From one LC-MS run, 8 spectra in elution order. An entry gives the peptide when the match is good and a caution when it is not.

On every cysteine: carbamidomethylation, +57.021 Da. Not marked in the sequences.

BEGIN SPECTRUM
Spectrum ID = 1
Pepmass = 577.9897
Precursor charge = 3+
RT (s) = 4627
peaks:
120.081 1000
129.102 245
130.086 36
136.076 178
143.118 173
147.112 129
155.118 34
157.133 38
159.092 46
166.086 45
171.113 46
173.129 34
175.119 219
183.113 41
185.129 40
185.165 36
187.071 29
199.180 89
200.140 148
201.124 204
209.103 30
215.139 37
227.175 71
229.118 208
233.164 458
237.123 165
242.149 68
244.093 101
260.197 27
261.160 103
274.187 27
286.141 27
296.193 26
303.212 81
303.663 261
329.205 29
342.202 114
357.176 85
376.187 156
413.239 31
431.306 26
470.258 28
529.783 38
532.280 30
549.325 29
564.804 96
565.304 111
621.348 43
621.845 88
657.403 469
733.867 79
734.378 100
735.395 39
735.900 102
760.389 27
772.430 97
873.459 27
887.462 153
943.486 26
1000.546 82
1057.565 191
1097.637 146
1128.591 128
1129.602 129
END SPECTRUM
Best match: FLDLLAGIDDPEKKR isolated at M+2 (confidence 0.99)
Ion assignments: [(120.081, "F immonium"), (143.118, "int. GI-CO"), (157.133, "int. LA-CO"), (171.113, "int. GI"), (175.119, "y1"), (185.129, "int. LA"), (199.180, "int. LL-CO"), (201.124, "int. LD-CO"), (227.175, "int. LL"), (229.118, "int. LD"), (233.164, "a2"), (242.149, "int. LAG"), (261.160, "b2"), (286.141, "int. GID"), (303.212, "y2"), (329.205, "y5++"), (342.202, "int. LDL"), (357.176, "int. AGID"), (376.187, "b3"), (413.239, "int. DLLA"), (431.306, "y3"), (564.804, "y10++"), (565.304, "y10++ iso1"), (621.348, "y11++"), (621.845, "y11++ iso1"), (657.403, "y5"), (735.395, "y13++"), (735.900, "y13++ iso1"), (772.430, "y6"), (887.462, "y7"), (1000.546, "y8"), (1057.565, "y9"), (1128.591, "y10"), (1129.602, "y10 iso1")]

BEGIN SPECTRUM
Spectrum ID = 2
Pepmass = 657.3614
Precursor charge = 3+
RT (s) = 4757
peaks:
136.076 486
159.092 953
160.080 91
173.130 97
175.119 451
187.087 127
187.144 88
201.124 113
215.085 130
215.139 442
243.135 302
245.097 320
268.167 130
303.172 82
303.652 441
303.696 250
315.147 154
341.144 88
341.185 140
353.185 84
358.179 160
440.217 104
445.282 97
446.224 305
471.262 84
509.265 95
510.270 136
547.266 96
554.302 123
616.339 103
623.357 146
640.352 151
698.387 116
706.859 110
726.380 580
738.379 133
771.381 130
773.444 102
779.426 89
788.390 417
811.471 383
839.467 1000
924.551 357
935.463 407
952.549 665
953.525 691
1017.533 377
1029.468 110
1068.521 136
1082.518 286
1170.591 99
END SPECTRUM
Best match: TEREPIIIPM(+15.99)ILTPDKS isolated at M+1 (confidence 0.90)
Ion assignments: [(341.185, "int. PDK"), (358.179, "int. IPM(+15.99)"), (446.224, "y4"), (471.262, "int. IIPM(+15.99)"), (509.265, "y9++"), (547.266, "y5"), (698.387, "a6"), (726.380, "b6"), (773.444, "y7"), (811.471, "a7"), (839.467, "b7"), (924.551, "a8"), (952.549, "b8"), (1017.533, "y9")]

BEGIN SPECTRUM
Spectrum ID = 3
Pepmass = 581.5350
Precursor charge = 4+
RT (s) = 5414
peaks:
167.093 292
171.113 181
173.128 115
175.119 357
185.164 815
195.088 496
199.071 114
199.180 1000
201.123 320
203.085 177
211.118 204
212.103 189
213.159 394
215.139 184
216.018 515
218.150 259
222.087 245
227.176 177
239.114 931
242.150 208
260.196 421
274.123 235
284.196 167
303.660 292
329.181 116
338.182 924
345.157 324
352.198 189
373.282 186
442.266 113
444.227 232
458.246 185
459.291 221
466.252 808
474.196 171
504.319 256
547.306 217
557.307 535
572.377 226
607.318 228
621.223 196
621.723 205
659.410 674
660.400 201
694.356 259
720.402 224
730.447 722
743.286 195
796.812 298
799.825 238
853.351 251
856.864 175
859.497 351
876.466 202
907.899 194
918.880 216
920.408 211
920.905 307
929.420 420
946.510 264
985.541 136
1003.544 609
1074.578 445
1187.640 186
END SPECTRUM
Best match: IAGISDIEVADTLGMDNPTAYR isolated at M+1 (confidence 0.30); or IAGISDIEVADTLGMDN(+0.98)PTAYR (confidence 0.30)
Either deamidation, or the instrument picked a heavier isotope.
Ion assignments (first sequence): [(175.119, "y1"), (242.150, "b3"), (338.182, "y2"), (442.266, "b5"), (607.318, "y5")]

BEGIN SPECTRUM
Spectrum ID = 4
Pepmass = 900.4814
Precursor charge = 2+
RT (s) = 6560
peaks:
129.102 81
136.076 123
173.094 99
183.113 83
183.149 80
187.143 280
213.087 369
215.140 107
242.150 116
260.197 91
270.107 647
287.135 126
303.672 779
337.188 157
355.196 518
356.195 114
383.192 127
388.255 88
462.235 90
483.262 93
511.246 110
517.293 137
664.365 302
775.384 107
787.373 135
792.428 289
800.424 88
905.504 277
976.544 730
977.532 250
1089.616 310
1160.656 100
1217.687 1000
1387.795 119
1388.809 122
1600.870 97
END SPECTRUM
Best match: unknown

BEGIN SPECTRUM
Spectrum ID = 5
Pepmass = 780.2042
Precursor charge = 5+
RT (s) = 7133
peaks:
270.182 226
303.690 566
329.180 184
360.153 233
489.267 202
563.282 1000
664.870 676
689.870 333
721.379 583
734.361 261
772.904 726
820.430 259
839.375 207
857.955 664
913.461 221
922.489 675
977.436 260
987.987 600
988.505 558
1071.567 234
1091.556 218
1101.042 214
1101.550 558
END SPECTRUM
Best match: MKIDKYSAILGSAIGFPEMEGLTDTRPLANLPFDGK isolated at M+1 (confidence 0.90)
Ion assignments: [(329.180, "int. LGSA"), (360.153, "int. PFD"), (563.282, "y5"), (664.870, "y12++"), (689.870, "b13++"), (734.361, "y20+++"), (772.904, "y14++"), (820.430, "y15-H2O++"), (857.955, "y16++"), (913.461, "y17-H2O++"), (922.489, "y17++"), (987.987, "y18++"), (1071.567, "y10"), (1091.556, "b20++"), (1101.042, "y20++"), (1101.550, "y20++ iso1")]

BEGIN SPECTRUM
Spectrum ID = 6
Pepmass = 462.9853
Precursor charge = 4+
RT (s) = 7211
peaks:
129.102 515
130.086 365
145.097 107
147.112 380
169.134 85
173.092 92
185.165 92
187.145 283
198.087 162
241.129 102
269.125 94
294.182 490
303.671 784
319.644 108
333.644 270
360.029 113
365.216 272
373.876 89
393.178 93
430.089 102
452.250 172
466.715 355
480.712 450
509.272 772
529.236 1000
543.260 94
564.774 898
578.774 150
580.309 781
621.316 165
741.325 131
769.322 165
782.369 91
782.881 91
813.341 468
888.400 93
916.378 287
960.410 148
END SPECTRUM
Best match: ATINVEFFPVLAGSAFK, carrying a calcium ion in place of two protons (+37.947 Da) at an undetermined site (confidence 0.90)
Ion assignments: [(129.102, "y1-H2O"), (130.086, "y1-NH3"), (145.097, "a2"), (147.112, "y1"), (173.092, "b2"), (294.182, "y2"), (365.216, "y3"), (452.250, "y4"), (509.272, "y5"), (580.309, "y6"), (782.369, "y14++"), (813.341, "b7"), (960.410, "b8")]

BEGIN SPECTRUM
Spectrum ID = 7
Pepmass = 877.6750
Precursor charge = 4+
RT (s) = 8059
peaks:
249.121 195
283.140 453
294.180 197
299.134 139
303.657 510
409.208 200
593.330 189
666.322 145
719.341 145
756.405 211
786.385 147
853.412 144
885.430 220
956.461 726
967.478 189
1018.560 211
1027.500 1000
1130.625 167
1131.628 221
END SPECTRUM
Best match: TFPANPGEAHNLSELIQTDEDSIAAEYLADFK isolated at M+1 (confidence 0.80)
Ion assignments: [(249.121, "b2"), (283.140, "int. PAN"), (294.180, "y2"), (409.208, "y3"), (593.330, "y5"), (756.405, "y6"), (885.430, "y7"), (956.461, "y8"), (1027.500, "y9")]

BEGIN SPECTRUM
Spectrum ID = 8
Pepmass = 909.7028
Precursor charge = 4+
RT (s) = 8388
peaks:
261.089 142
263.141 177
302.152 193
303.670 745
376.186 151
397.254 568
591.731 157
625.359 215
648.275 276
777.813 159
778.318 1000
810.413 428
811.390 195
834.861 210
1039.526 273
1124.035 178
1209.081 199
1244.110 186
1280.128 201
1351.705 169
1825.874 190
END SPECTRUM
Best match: AMVETGIDFLAAGIGNIHGPYPAN(+0.98)WEGLDLDHLK (confidence 0.35); or AMVETGIDFLAAGIGN(+0.98)IHGPYPANWEGLDLDHLK (confidence 0.20)
These differ only in where the modification sits.
Ion assignments (first sequence): [(302.152, "b3"), (376.186, "int. IDF"), (397.254, "y3"), (625.359, "y5"), (1039.526, "y9"), (1124.035, "y20++"), (1209.081, "y22++"), (1280.128, "y24++"), (1825.874, "y16")]

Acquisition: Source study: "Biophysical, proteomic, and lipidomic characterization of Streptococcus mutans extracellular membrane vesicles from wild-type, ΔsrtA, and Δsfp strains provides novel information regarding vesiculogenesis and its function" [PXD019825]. The biological source of the sample is Streptococcus mutans serotype C. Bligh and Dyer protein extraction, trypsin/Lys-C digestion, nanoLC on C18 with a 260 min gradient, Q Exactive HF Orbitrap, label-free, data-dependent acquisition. Experimental condition: material: cytoplasmic membrane; medium: Terleckyj defined medium; genotype: wild type. Proteins were proteolysed with trypsin. MS instrument: Q Exactive HF.